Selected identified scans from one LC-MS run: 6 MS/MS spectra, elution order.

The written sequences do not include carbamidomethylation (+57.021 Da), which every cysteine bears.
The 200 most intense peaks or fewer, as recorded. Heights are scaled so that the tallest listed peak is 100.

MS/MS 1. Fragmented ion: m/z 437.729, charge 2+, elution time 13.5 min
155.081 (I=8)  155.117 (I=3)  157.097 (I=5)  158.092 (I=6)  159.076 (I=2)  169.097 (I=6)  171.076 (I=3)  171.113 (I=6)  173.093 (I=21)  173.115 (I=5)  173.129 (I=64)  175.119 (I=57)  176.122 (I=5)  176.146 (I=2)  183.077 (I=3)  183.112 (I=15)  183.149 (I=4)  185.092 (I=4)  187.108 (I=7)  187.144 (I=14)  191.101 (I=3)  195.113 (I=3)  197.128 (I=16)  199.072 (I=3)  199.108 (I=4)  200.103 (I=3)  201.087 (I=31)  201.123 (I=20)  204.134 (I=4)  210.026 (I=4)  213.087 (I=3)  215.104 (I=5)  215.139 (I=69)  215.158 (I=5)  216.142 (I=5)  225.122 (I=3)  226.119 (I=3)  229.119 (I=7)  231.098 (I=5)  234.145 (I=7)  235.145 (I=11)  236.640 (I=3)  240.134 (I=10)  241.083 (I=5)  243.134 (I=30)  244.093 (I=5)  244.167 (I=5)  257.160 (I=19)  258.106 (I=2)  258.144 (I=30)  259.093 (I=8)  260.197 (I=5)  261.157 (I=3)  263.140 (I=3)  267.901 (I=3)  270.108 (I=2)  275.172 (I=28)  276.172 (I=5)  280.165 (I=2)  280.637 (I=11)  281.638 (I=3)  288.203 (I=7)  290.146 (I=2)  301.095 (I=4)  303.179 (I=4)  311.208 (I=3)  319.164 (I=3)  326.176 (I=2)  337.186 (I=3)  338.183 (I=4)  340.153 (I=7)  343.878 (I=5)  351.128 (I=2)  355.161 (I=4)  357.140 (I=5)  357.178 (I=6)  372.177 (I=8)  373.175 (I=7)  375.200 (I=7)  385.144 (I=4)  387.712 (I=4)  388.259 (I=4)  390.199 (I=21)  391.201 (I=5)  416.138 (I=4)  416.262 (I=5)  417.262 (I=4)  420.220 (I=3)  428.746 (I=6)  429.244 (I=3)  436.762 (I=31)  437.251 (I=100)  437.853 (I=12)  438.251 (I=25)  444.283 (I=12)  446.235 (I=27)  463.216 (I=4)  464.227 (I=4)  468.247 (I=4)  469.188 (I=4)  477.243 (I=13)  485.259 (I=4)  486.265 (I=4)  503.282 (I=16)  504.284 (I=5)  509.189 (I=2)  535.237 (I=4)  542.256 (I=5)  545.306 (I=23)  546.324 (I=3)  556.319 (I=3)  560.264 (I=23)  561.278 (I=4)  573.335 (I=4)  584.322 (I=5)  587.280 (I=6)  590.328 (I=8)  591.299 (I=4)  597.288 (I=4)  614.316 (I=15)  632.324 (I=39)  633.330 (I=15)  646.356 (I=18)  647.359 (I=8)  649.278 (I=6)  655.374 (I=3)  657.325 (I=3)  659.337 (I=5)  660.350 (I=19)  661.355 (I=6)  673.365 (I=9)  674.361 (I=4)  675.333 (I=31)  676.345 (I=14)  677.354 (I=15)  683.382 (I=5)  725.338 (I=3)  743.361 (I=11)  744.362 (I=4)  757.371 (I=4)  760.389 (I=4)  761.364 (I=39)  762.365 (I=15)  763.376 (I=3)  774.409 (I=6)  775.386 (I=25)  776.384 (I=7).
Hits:
* LEEIDQK [confident]
Identified fragments: 275.17 y2+, 390.20 y3+, 503.28 y4+, 632.32 y5+, 761.36 y6+, 243.13 b2+, 372.18 b3+, 485.26 b4+, 257.16 y2-H2O+, 258.14 y2-NH3+, 373.18 y3-NH3+, 614.32 y5-H2O+, 743.36 y6-H2O+, 225.12 b2-H2O+, 215.14 a2+, 357.18 internal-IDQ, 216.14 a2+ isotope, 391.20 y3+ isotope, 504.28 y4+ isotope, 633.33 y5+ isotope, 744.36 y6-H2O+ isotope, 762.37 y6+ isotope

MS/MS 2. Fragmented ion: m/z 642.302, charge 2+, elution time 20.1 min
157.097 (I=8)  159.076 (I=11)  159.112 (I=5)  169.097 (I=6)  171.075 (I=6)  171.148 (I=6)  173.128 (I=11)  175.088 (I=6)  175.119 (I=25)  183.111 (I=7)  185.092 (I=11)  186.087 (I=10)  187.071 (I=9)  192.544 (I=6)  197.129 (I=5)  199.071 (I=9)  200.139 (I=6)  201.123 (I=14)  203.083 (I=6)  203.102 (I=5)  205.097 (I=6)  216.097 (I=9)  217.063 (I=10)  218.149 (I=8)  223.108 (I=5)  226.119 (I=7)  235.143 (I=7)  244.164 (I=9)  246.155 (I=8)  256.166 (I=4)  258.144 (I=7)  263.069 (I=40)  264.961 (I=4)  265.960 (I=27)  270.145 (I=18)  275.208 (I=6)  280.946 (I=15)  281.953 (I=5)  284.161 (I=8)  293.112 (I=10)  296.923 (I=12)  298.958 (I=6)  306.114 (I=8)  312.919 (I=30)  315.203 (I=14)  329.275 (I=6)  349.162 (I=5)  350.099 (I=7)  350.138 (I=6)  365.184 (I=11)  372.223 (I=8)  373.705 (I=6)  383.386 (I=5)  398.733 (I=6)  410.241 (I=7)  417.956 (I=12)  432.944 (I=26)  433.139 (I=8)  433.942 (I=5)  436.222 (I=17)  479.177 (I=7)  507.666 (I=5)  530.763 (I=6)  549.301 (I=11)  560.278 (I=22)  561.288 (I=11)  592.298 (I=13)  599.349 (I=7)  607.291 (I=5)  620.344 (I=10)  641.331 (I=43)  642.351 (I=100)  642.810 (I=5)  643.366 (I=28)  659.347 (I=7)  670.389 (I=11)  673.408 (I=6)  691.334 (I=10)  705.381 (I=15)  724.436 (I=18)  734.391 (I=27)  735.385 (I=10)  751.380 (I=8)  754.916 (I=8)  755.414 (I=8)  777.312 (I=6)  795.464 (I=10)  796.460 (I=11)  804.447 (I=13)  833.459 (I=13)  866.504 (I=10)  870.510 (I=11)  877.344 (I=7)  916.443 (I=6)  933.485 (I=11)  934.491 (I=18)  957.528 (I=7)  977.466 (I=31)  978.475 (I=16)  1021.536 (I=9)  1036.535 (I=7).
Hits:
* M[+15.9949]DSTVNALAM[+15.9949]AK [confident]
Identified fragments: 218.15 y2+, 365.18 y3+, 436.22 y4+, 549.30 y5+, 620.34 y6+, 734.39 y7+, 833.46 y8+, 934.49 y9+, 1021.54 y10+, 263.07 b2+, 350.10 b3+, 200.14 y2-H2O+, 201.12 y2-NH3+, 372.22 y4-CH4SO+, 670.39 y7-CH4SO+, 957.53 y10-CH4SO+, 560.28 y11-NH3++, 199.07 b2-CH4SO+, 433.14 b4-H2O+, 256.17 internal-ALA

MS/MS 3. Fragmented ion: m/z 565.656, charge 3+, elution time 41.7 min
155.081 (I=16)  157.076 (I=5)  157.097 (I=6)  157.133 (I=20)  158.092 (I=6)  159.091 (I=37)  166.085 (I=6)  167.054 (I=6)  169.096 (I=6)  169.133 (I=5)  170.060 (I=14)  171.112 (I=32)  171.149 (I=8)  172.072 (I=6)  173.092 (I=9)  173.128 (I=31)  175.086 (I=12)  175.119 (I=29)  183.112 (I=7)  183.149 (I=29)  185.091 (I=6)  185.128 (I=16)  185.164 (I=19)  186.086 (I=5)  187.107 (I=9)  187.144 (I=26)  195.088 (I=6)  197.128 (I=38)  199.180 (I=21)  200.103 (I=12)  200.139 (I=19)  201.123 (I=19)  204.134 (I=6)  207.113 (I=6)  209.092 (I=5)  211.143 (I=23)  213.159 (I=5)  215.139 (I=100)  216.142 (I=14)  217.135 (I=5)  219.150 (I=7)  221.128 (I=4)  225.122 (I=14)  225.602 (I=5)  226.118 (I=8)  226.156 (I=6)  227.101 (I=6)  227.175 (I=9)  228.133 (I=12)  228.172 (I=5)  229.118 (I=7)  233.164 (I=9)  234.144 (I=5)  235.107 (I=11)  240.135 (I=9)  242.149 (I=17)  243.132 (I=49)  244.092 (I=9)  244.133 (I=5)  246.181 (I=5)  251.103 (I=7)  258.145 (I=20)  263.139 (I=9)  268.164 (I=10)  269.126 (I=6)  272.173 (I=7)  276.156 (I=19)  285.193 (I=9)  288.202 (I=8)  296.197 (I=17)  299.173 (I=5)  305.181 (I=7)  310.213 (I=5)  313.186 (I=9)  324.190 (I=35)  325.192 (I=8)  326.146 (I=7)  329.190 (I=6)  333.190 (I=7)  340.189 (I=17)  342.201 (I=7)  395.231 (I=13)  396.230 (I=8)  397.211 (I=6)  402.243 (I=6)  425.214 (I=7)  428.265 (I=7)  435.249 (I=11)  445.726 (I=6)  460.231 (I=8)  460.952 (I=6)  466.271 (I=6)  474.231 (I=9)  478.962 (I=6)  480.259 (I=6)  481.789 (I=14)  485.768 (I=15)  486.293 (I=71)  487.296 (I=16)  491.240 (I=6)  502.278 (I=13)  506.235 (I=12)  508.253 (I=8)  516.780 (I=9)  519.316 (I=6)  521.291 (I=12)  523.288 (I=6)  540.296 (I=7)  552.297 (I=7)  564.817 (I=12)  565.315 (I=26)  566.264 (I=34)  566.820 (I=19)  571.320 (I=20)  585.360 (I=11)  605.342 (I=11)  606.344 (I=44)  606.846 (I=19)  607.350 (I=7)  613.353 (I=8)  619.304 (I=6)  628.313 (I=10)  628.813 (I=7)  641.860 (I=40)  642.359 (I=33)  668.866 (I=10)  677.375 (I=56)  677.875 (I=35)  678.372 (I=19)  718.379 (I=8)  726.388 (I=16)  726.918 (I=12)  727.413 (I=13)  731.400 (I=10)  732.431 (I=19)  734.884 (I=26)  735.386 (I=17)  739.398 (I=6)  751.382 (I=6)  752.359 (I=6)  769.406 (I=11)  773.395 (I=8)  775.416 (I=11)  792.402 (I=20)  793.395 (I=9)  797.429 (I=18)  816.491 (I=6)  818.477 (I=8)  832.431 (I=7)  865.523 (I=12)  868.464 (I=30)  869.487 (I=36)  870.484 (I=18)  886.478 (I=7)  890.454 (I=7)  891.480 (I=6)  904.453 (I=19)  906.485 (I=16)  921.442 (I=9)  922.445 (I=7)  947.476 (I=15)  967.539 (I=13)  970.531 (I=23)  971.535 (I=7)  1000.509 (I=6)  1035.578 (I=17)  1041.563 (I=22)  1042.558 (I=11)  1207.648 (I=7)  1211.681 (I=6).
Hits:
* ELVAAGLATHFVPLEK [confident]
Identified fragments: 276.16 y2+, 486.29 y4+, 585.36 y5+, 732.43 y6+, 869.49 y7+, 435.25 y7++, 970.53 y8+, 485.77 y8++, 1041.56 y9+, 521.29 y9++, 1211.68 y11+, 606.34 y11++, 641.86 y12++, 677.38 y13++, 726.92 y14++, 243.13 b2+, 342.20 b3+, 605.34 b12++, 258.15 y2-H2O+, 668.87 y13-NH3++, 225.12 b2-H2O+, 324.19 b3-H2O+, 395.23 b4-H2O+, 466.27 b5-H2O+, 523.29 b6-H2O+, 215.14 a2+, 200.10 internal-AAG, 242.15 internal-VAA, 299.17 internal-VAAG, 310.21 internal-VPL, 313.19 internal-AAGL, 340.19 internal-PLE, 216.14 a2+ isotope, 325.19 b3-H2O+ isotope, 487.30 y4+ isotope, 606.85 y11++ isotope, 607.35 y11++ 2nd isotope, 642.36 y12++ isotope, 677.88 y13++ isotope, 678.37 y13++ 2nd isotope, 870.48 y7+ isotope, 971.54 y8+ isotope, 1042.56 y9+ isotope

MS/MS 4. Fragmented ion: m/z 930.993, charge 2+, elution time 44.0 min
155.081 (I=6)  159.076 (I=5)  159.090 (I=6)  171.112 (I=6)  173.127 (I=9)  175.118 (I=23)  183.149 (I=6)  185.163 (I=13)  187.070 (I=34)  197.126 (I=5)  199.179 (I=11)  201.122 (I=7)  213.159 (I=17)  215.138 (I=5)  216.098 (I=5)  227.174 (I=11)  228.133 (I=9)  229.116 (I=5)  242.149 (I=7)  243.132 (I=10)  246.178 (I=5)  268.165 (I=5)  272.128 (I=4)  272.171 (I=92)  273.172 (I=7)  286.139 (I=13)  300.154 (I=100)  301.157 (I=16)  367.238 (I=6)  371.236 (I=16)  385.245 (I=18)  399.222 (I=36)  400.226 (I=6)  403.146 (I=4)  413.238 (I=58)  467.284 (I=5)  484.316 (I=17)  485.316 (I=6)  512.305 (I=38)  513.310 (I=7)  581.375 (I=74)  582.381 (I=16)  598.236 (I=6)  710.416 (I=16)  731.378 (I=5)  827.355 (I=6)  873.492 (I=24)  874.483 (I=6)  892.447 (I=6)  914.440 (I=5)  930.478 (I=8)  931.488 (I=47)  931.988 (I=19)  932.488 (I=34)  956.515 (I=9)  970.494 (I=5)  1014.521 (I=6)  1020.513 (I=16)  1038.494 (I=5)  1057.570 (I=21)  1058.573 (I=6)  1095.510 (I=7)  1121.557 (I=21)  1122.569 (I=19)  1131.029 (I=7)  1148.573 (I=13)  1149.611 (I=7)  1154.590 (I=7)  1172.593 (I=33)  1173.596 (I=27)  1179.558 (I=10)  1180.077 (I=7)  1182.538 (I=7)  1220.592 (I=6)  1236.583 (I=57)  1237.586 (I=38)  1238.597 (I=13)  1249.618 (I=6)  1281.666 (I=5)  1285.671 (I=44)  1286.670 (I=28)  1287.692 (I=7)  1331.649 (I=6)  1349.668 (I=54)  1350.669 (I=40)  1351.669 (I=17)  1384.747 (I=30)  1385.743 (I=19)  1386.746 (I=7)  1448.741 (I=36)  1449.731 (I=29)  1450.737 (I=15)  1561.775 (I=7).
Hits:
* GELIVIDTM[+15.9949]YEPLVPR [confident]
Identified fragments: 175.12 y1+, 272.17 y2+, 371.24 y3+, 484.32 y4+, 581.38 y5+, 710.42 y6+, 1020.51 y8+, 1121.56 y9+, 1236.58 y10+, 1349.67 y11+, 1448.74 y12+, 187.07 b2+, 300.15 b3+, 413.24 b4+, 512.31 b5+, 956.52 y8-CH4SO+, 1172.59 y10-CH4SO+, 1285.67 y11-CH4SO+, 1331.65 y11-H2O+, 1384.75 y12-CH4SO+, 970.49 b9-H2O+, 159.08 a2+, 385.25 a4+, 185.16 internal-IV-CO, 197.13 internal-VP, 199.18 internal-LI-CO, 201.12 internal-ID-CO, 213.16 internal-IV, 215.14 internal-EL-CO, 227.17 internal-LI, 229.12 internal-ID, 243.13 internal-EL, 273.17 y2+ isotope, 301.16 b3+ isotope, 485.32 y4+ isotope, 513.31 b5+ isotope, 582.38 y5+ isotope, 1122.57 y9+ isotope, 1173.60 y10-CH4SO+ isotope, 1237.59 y10+ isotope, 1238.60 y10+ 2nd isotope, 1286.67 y11-CH4SO+ isotope, 1350.67 y11+ isotope, 1351.67 y11+ 2nd isotope, 1385.74 y12-CH4SO+ isotope, 1386.75 y12-CH4SO+ 2nd isotope

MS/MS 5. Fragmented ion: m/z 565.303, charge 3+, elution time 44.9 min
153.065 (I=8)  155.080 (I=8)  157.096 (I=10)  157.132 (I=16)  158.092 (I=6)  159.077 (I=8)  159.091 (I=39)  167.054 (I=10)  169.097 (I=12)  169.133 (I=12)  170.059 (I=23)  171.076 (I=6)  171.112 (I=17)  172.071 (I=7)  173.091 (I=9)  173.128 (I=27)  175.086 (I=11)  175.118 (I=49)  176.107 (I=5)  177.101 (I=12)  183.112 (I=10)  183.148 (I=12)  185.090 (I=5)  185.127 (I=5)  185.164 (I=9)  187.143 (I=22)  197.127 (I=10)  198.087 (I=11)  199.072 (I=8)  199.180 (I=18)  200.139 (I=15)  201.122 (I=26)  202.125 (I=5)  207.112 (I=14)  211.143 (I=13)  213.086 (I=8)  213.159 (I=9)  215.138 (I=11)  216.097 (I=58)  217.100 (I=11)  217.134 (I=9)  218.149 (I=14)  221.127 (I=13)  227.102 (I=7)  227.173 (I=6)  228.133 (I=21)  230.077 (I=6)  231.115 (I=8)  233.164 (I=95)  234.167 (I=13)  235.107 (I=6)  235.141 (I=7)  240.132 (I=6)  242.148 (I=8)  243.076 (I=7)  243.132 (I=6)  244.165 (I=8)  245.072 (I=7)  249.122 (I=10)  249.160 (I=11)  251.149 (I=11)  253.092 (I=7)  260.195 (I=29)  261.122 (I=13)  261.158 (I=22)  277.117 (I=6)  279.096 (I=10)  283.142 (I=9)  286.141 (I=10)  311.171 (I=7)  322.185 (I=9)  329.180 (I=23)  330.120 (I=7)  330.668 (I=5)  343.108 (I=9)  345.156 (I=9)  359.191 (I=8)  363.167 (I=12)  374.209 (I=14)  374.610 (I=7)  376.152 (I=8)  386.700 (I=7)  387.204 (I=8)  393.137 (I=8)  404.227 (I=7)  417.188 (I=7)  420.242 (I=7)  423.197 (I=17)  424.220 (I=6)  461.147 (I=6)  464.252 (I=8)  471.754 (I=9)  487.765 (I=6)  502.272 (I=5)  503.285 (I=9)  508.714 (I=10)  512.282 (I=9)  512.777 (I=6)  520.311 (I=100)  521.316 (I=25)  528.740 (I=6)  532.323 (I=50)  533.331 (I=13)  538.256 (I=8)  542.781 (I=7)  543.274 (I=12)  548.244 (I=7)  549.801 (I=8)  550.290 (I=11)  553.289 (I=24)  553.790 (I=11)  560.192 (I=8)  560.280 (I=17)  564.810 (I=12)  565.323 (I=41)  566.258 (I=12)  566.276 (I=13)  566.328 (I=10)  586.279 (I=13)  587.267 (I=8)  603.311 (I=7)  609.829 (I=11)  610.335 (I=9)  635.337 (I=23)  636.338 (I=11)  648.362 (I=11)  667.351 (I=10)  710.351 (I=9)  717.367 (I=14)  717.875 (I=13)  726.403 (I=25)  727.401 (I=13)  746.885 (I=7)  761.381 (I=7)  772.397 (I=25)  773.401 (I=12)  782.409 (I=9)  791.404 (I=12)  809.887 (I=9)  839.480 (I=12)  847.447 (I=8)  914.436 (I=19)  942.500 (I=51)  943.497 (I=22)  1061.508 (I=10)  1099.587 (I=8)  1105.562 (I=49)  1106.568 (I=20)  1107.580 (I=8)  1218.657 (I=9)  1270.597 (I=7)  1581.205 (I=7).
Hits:
* IFTNLYGLHDPYLK [confident]
Identified fragments: 260.20 y2+, 520.31 y4+, 635.34 y5+, 772.40 y6+, 386.70 y6++, 942.50 y8+, 471.75 y8++, 1105.56 y9+, 553.29 y9++, 1218.66 y10+, 609.83 y10++, 717.37 y12++, 261.16 b2+, 503.29 y4-NH3+, 791.40 b7-H2O+, 233.16 a2+, 847.45 precursor++, 311.17 internal-TNL-H2O, 329.18 internal-TNL, 345.16 internal-FTN-H2O, 363.17 internal-FTN, 374.21 internal-PYL, 423.20 internal-GLHD, 234.17 a2+ isotope, 521.32 y4+ isotope, 553.79 y9++ isotope, 610.34 y10++ isotope, 636.34 y5+ isotope, 717.88 y12++ isotope, 773.40 y6+ isotope, 943.50 y8+ isotope, 1106.57 y9+ isotope, 1107.58 y9+ 2nd isotope

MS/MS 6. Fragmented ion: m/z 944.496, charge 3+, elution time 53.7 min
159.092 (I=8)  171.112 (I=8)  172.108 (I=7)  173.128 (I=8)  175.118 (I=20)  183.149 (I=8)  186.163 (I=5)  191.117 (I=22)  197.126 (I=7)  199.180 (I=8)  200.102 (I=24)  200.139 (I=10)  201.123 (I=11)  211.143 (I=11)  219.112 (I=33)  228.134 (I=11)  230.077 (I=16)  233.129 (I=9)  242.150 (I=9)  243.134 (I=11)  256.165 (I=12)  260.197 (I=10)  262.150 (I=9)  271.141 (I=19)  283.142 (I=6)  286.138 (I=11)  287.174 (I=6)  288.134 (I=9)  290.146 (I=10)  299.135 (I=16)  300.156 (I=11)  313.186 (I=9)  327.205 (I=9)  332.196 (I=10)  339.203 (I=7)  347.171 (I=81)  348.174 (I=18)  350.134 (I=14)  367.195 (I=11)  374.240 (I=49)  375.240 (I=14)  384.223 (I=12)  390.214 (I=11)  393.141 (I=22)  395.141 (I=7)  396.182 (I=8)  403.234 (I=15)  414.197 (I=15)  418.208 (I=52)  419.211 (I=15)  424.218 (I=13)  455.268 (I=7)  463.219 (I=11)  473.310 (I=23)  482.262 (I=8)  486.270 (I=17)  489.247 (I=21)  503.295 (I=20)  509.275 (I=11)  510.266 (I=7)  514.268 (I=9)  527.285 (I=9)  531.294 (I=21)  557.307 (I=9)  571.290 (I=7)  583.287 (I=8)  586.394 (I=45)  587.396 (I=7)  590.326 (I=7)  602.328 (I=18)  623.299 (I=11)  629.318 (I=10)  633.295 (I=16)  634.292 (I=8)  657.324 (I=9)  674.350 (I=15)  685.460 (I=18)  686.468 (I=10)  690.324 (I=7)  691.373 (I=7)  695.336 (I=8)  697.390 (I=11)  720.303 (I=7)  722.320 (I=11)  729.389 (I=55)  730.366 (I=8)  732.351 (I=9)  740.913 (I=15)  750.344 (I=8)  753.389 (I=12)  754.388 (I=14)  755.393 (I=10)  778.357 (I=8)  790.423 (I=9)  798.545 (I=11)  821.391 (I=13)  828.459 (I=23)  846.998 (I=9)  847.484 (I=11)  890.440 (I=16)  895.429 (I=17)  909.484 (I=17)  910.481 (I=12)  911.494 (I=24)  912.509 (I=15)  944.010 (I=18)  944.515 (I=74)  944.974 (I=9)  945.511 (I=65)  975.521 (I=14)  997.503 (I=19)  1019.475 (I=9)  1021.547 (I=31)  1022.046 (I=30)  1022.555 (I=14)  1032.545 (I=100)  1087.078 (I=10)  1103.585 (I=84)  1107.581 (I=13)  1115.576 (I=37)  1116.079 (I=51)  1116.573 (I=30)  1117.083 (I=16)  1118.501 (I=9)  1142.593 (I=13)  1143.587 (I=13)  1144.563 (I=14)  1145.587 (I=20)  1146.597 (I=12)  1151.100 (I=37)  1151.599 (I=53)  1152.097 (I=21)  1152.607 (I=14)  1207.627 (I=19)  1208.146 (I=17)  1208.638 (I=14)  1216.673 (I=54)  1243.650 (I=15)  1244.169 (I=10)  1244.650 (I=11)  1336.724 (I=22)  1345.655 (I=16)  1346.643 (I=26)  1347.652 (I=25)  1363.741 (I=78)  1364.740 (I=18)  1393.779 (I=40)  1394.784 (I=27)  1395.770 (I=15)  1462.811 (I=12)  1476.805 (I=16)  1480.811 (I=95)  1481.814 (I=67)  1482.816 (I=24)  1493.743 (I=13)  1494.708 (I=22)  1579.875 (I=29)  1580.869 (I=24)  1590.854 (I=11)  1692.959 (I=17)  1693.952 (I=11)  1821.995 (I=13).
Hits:
* FAQALAGMGYELVSGGTENHLVLVNLK [confident]
Identified fragments: 260.20 y2+, 374.24 y3+, 473.31 y4+, 586.39 y5+, 685.46 y6+, 798.55 y7+, 1393.78 y13+, 697.39 y13++, 1480.81 y14+, 740.91 y14++, 1579.88 y15+, 1692.96 y16+, 847.00 y16++, 1822.00 y17+, 911.49 y17++, 1021.55 y19++, 1087.08 y20++, 1115.58 y21++, 1151.10 y22++, 1207.63 y23++, 219.11 b2+, 347.17 b3+, 418.21 b4+, 531.29 b5+, 602.33 b6+, 1462.81 y14-H2O+, 1142.59 y22-NH3++, 514.27 b5-NH3+, 191.12 a2+, 390.21 a4+, 503.30 a5+, 242.15 internal-LAG, 256.17 internal-ALA, 271.14 internal-AQA, 313.19 internal-QAL, 327.21 internal-LVN, 350.13 internal-GYE, 384.22 internal-AQAL, 463.22 internal-GYEL, 348.17 b3+ isotope, 375.24 y3+ isotope, 419.21 b4+ isotope, 587.40 y5+ isotope, 686.47 y6+ isotope, 1022.05 y19++ isotope, 1022.56 y19++ 2nd isotope, 1116.08 y21++ isotope, 1116.57 y21++ 2nd isotope, 1117.08 y21++ 3rd isotope, 1151.60 y22++ isotope, 1152.10 y22++ 2nd isotope, 1152.61 y22++ 3rd isotope, 1394.78 y13+ isotope, 1481.81 y14+ isotope, 1482.82 y14+ 2nd isotope, 1580.87 y15+ isotope, 1693.95 y16+ isotope

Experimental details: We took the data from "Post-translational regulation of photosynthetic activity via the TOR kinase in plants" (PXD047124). The origin of the sample is Nicotiana benthamiana. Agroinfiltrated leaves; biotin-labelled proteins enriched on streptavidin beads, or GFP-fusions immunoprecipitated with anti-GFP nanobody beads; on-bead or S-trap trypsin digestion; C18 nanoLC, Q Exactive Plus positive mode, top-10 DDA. Conditions of this sample: material: leaf; treatment: biotin labelling; time: 2 h; extract: streptavidin enrichment of biotinylated proteins. Protease for the digest: trypsin. Fragmented by HCD.